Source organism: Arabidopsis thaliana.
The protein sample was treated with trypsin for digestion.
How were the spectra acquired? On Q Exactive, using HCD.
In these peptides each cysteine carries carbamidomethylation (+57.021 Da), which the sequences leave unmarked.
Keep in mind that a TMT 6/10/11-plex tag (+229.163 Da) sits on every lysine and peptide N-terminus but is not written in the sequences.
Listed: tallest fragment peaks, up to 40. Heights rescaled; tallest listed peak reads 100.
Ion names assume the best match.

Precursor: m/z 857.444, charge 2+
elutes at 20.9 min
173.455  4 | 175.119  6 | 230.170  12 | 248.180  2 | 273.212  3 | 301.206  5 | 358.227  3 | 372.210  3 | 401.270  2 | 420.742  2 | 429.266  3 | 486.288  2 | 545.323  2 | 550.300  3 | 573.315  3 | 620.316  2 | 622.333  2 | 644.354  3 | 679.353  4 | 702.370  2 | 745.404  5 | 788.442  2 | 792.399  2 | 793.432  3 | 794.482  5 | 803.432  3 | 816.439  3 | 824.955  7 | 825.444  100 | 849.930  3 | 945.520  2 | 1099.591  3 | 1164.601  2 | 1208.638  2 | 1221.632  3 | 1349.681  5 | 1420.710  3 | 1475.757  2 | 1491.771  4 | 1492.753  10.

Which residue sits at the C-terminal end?
Arginine (R)

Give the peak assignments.
y1 +R at 175.119; y6 at 622.333; b1 +A at 301.206; b2 +G at 358.227; b3 +A at 429.266; b4 +G at 486.288; b5 +S at 573.315; b6 +A at 644.354; b7 +T at 745.404; b9 +LS at 945.520; y8-CH4SO at 792.399; y12-CH4SO at 1164.601; y15-CH4SO at 1349.681; b11-CH4SO at 1099.591; a1 at 273.212; a3 at 401.270; a5 at 545.323; p-CH4SO 2+ at 825.444; intact tag at 230.170

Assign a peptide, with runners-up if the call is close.
AGAGSATLSM[Oxidation]AYAAAR
Estimated probability: 99%
Close rivals: none close

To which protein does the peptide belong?
Malate dehydrogenase, chloroplastic (At3g47520, Q9SN86), residues 300 to 315 (other genes whose proteins hold it: 1).

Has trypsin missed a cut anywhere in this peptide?
No, none.